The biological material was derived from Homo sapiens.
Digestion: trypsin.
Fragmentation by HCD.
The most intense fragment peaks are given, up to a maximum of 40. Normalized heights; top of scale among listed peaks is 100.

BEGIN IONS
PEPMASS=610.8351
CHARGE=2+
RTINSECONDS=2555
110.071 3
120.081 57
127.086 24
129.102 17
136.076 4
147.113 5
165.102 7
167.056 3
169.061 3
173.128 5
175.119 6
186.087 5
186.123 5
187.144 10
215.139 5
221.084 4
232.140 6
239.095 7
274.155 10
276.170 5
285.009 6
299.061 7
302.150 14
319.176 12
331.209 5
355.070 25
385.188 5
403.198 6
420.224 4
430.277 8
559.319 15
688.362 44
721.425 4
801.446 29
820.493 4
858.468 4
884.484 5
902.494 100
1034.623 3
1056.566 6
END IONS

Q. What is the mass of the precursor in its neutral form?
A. A neutral mass of 1219.656 Da follows from (m/z − 1.00728) × 2.

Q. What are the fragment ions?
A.
- y8, 902.49
- F immonium, 120.08
- y6, 688.36
- y7, 801.45
- y5, 559.32
- b2-NH3, 302.15
- b2, 319.18
- int TI-CO, 187.14
- y4, 430.28
- y2, 232.14
- y1, 175.12
- b3-NH3, 403.20
- int TI, 215.14
- y3, 331.21
- y8-H2O, 884.48
- b3, 420.22

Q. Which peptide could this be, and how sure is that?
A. [Carbamyl]-FKTIEEVVGR (confidence 0.98)